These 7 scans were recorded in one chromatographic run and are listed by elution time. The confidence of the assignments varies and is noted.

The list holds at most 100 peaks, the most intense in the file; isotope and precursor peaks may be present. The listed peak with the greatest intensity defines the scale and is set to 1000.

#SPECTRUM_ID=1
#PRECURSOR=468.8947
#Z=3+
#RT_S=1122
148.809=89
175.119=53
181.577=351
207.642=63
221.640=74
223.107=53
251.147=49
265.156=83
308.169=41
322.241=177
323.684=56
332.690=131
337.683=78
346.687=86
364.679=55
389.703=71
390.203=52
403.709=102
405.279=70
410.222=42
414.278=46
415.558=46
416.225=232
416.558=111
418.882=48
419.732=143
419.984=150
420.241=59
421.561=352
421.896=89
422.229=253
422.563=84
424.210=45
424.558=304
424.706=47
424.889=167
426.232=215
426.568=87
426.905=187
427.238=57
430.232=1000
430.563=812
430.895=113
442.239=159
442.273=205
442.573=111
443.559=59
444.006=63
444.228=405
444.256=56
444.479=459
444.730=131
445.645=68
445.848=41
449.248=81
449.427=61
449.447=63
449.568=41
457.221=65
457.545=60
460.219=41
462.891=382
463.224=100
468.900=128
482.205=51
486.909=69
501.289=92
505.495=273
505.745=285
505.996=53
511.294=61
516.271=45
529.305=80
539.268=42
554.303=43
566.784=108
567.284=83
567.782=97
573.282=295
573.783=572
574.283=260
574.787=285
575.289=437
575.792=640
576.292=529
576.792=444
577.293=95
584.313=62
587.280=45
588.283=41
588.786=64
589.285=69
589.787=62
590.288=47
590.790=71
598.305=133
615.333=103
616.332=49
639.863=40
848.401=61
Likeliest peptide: [TMTpro]-HSYNS[Phospho]RTR, probability 65%; or [TMTpro]-HSYNSRT[Phospho]R, probability 35%
Organism: Mus musculus
Peaks accounted for (top candidate):
- y1 +R, 175.12
- y7++, 482.21
- b1 +[TMTpro]-H, 442.27
- b1++, 221.64
- b2 +S, 529.31
- b2++, 265.16
- b3++ +Y, 346.69
- b4++ +N, 403.71
- y4-H3PO4, 501.29
- y4-H3PO4++, 251.15
- y5-H3PO4, 615.33
- y5-H3PO4++, 308.17
- y6-H3PO4++, 389.70
- b2-H2O, 511.29
- b3-H2O++, 337.68
- b6-H3PO4++, 516.27
- a1, 414.28
- prec-H2O+++, 462.89
- y6-H3PO4++ 13C, 390.20
- prec-H2O+++ 13C, 463.22
- y5-H3PO4 13C, 616.33

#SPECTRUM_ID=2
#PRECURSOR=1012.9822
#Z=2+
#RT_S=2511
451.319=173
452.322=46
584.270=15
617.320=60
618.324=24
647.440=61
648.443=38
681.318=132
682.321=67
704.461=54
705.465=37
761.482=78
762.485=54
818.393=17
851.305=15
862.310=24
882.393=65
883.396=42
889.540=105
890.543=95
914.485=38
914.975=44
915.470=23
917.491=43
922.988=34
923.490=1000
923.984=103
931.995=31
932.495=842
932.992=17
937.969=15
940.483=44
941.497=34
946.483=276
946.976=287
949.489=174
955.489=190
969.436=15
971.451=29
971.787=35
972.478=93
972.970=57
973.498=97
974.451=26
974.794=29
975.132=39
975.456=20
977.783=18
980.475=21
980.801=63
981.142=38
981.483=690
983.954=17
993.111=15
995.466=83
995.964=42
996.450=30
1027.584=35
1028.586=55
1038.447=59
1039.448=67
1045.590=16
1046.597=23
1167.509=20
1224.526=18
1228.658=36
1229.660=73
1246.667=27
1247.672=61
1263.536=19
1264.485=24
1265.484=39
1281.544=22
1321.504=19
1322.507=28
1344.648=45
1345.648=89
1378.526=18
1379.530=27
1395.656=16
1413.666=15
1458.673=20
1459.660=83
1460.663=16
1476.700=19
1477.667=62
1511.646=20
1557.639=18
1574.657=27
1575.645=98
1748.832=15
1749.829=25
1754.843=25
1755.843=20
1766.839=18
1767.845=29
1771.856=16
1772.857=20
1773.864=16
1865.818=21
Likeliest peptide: [TMTpro]-M[Oxidation]NDSNSS[Phospho]GAGGPVK[TMTpro], probability 85%; or [TMTpro]-M[Oxidation]NDSNS[Phospho]SGAGGPVK[TMTpro], probability 10%
Error: -1.6 ppm
Intensity explained: 22%
Organism: Mus musculus
Peaks accounted for (top candidate):
- y1 +K[TMTpro], 451.32
- y3 +PV, 647.44
- y4 +G, 704.46
- y5 +G, 761.48
- y7 +GA, 889.54
- y11, 1344.65
- y12 +D, 1459.66
- b3 +[TMTpro]-M[Oxidation]ND, 681.32
- b5 +SN, 882.39
- b9, 1264.49
- b10 +G, 1321.50
- b11 +G, 1378.53
- b13 +PV, 1574.66
- y9-H3PO4, 1045.59
- y11-H3PO4, 1246.67
- b3-CH4SO, 617.32
- b5-CH4SO, 818.39
- b7-H3PO4, 1038.45
- y1 13C, 452.32
- b3-CH4SO 13C, 618.32
- y3 13C, 648.44
- b3 13C, 682.32
- y4 13C, 705.47
- y5 13C, 762.49
- b5 13C, 883.40
- y7 13C, 890.54
- b7-H3PO4 13C, 1039.45
- b10 13C, 1322.51
- b11 13C, 1379.53
- y12 13C, 1460.66

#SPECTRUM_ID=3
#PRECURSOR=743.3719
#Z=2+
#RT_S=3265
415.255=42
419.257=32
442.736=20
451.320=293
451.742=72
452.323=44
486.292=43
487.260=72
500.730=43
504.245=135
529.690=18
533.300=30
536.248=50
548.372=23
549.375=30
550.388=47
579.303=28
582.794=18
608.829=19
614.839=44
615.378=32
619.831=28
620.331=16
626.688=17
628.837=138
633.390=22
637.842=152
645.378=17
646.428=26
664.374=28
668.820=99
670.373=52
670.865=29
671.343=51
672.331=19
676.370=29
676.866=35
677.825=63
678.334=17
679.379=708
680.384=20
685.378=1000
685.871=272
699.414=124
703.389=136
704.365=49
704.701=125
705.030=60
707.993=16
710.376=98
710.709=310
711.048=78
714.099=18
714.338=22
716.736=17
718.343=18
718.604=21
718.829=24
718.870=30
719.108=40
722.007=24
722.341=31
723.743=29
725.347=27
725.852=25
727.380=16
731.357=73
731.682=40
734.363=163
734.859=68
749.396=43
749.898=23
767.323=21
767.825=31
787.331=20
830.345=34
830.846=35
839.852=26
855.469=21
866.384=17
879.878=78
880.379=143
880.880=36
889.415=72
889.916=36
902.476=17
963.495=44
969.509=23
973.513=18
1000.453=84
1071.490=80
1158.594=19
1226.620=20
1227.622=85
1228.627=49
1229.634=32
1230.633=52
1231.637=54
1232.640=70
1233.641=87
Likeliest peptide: [TMTpro]-NNSS[Phospho]GRAPSVI, probability 60%; or [TMTpro]-NNS[Phospho]SGRAPSVI, probability 40%
Organism: Mus musculus
Peaks accounted for (top candidate):
- y4, 415.26
- y5 +A, 486.29
- y7 +GR, 699.41
- b1 +[TMTpro]-N, 419.26
- b2 +N, 533.30
- b4 +SS[Phospho], 787.33
- b6 +GR, 1000.45
- b6++, 500.73
- b7 +A, 1071.49
- b7++, 536.25
- b10++ +PSV, 677.83
- y9-H3PO4, 855.47
- y10-H3PO4, 969.51
- b6-H3PO4, 902.48
- b6-H3PO4++, 451.74
- b7-H3PO4, 973.51
- b7-H3PO4++, 487.26
- b9-H3PO4++, 579.30
- b10-H3PO4++, 628.84
- b10-H2O++, 668.82
- prec-H2O++, 734.36
- prec-H2O++ 13C, 734.86

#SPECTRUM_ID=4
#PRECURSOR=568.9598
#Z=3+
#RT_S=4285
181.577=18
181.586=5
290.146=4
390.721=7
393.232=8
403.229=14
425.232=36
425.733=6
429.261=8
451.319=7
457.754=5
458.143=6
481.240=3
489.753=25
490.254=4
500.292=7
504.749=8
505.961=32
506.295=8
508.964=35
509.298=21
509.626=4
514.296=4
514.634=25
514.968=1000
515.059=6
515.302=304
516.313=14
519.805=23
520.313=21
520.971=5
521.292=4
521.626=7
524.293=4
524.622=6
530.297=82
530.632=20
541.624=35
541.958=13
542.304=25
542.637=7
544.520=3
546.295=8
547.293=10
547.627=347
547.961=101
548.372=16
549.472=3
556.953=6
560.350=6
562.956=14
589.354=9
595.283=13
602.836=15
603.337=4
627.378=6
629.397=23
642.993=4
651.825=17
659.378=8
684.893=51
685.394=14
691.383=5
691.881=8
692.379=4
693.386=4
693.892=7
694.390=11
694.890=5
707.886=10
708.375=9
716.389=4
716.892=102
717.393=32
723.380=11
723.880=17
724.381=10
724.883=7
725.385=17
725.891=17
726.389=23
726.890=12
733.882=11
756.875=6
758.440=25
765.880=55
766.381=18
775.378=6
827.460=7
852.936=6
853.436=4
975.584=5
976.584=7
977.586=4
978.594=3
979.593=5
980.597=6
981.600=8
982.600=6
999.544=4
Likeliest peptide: [TMTpro]-M[Oxidation]RTAS[Phospho]ELLLDR, probability 85%; or [TMTpro]-M[Oxidation]RT[Phospho]ASELLLDR, probability 15%
Error: -1.5 ppm
Intensity explained: 30%
Peaks accounted for (top candidate):
- y2 +DR, 290.15
- y3 +L, 403.23
- y4 +L, 516.31
- y5 +L, 629.40
- y6 +E, 758.44
- b4++, 390.72
- b7++ +S[Phospho]EL, 595.28
- b8++ +L, 651.83
- b10++ +LD, 765.88
- y7-H3PO4, 827.46
- y9-H3PO4, 999.54
- b3-H2O, 691.38
- b5-H3PO4++, 425.23
- b6-H3PO4++, 489.75
- b7-H3PO4++, 546.30
- b8-H3PO4++, 602.84
- b9-H3PO4++, 659.38
- b10-H3PO4++, 716.89
- b10-H2O++, 756.88
- prec-CH4SO+++, 547.63
- prec-H2O+++, 562.96
- prec++, 852.94
- b5-H3PO4++ 13C, 425.73
- b6-H3PO4++ 13C, 490.25
- prec-CH4SO+++ 13C, 547.96
- b8-H3PO4++ 13C, 603.34
- b10-H3PO4++ 13C, 717.39
- b10++ 13C, 766.38
- prec++ 13C, 853.44

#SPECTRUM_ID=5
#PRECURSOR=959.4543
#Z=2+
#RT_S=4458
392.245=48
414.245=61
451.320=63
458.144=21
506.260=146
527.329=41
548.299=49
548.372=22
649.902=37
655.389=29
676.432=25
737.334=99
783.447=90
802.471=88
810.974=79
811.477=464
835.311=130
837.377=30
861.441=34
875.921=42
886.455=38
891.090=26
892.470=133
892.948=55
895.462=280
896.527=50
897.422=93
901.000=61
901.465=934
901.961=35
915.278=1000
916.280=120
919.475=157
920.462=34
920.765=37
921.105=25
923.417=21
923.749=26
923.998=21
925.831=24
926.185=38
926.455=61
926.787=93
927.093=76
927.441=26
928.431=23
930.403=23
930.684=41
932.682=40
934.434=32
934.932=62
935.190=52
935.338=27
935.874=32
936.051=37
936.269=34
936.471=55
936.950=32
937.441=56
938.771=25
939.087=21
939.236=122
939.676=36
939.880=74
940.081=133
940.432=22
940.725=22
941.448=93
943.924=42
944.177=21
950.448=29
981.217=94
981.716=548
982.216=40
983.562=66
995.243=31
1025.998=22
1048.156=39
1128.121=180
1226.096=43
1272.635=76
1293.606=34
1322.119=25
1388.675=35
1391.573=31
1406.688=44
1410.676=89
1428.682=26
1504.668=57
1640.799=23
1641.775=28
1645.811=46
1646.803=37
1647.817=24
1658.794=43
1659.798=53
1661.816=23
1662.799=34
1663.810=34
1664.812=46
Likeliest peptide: [TMTpro]-SSS[Phospho]C[Carbamidomethyl]ESLGAQLPAAR, probability 70%; or [TMTpro]-SS[Phospho]SC[Carbamidomethyl]ESLGAQLPAAR, probability 20%; or something else, probability 10%
Organism: Mus musculus
Peaks accounted for (top candidate):
- y4, 414.25
- y5 +L, 527.33
- y6 +Q, 655.39
- y8 +GA, 783.45
- y9 +L, 896.53
- y10 +S, 983.56
- y12 +C[Carbamidomethyl]E, 1272.64
- b1 +[TMTpro]-S, 392.25
- b10, 1391.57
- b11 +L, 1504.67
- y14-H3PO4, 1428.68
- b3-H3PO4, 548.30
- b5-H3PO4, 837.38
- b10-H3PO4, 1293.61
- b11-H3PO4, 1406.69
- b14-H3PO4, 1645.81
- prec-H2O++, 950.45
- b14-H3PO4 13C, 1646.80
- b14-H3PO4 13C2, 1647.82

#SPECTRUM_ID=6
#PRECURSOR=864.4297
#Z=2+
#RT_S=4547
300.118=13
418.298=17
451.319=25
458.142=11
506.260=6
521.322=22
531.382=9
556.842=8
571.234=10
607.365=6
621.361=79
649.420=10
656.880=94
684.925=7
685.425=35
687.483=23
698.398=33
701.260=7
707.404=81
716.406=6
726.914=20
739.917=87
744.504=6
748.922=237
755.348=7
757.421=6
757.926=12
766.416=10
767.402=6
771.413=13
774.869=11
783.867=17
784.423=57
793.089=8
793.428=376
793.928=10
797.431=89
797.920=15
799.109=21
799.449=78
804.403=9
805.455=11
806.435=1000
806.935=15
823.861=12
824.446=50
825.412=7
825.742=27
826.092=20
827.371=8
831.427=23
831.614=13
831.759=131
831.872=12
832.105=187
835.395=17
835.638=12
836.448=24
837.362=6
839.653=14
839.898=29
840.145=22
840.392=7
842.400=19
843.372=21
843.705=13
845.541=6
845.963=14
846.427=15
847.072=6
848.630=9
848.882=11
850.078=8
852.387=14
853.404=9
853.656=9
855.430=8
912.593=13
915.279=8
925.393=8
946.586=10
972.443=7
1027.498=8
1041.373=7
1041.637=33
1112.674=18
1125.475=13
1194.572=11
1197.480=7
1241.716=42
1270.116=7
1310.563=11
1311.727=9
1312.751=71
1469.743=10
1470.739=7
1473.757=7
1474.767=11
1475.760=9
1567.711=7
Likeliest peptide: [TMTpro]-LIRGPAEAEATT[Phospho]D, probability 55%; or [TMTpro]-LIRGPAEAEAT[Phospho]TD, probability 40%
Organism: Mus musculus
Peaks accounted for (top candidate):
- y10, 1041.37
- y11 +R, 1197.48
- y12 +I, 1310.56
- b1 +[TMTpro]-L, 418.30
- b2 +I, 531.38
- b3 +R, 687.48
- b4 +G, 744.50
- b6 +PA, 912.59
- b7 +E, 1041.64
- b7++, 521.32
- b8 +A, 1112.67
- b8++, 556.84
- b9 +E, 1241.72
- b9++, 621.36
- b10 +A, 1312.75
- b10++, 656.88
- b11++ +T, 707.40
- b11-H2O++, 698.40
- b12-H3PO4++, 748.92
- prec-H2O++, 855.43

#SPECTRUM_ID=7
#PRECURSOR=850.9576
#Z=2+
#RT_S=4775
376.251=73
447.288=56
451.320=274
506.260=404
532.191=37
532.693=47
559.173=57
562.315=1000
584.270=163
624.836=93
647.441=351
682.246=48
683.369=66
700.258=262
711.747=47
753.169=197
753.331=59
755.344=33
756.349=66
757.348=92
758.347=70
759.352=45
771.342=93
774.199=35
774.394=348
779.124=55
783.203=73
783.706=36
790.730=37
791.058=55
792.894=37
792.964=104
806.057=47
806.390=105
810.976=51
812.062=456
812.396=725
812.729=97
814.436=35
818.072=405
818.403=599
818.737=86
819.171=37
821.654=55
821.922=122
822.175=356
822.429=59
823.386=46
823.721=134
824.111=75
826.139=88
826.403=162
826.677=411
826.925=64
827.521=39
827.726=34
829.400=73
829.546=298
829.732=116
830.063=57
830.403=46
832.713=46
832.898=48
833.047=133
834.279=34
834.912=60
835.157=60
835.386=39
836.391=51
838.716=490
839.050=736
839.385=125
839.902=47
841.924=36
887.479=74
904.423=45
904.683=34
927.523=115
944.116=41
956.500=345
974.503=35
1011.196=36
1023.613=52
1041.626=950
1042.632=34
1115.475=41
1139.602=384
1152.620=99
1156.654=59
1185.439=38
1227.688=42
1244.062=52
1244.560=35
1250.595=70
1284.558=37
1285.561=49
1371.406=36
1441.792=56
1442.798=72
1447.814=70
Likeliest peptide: [TMTpro]-AADPDLS[Phospho]PVK[TMTpro], probability 99%
Error: -2.1 ppm
Intensity explained: 33%
Organism: Mus musculus
Peaks accounted for:
- y1 +K[TMTpro], 451.32
- y3 +PV, 647.44
- y4 +S[Phospho], 814.44
- y5 +L, 927.52
- y7 +PD, 1139.60
- b1 +[TMTpro]-A, 376.25
- b2 +A, 447.29
- b3 +D, 562.32
- b5 +PD, 774.39
- b6 +L, 887.48
- b9 +S[Phospho]PV, 1250.60
- y5-H3PO4, 829.55
- y7-H3PO4, 1041.63
- y8-H3PO4, 1156.65
- y9-H3PO4, 1227.69
- b7-H3PO4, 956.50
- b9-H3PO4, 1152.62
- y7-H3PO4 13C, 1042.63

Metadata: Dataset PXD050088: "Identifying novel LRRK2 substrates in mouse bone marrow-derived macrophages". The origin of the sample is Mus musculus. The study asks how the Parkinson's disease-linked LRRK2 G2019S variant, and a kinase-dead D1994A mutant, change LRRK2 substrate phosphorylation in mouse bone marrow-derived macrophages after lysosomal damage. Wild-type and mutant macrophages, untreated or treated with LLOMe, were compared by TMTpro 16-plex proteomics and phosphoproteomics with four replicates per condition. Experimental condition: material: bone marrow-derived macrophages. Enzymatic digestion was performed using trypsin. Instrument and fragmentation method: Orbitrap Eclipse, CID.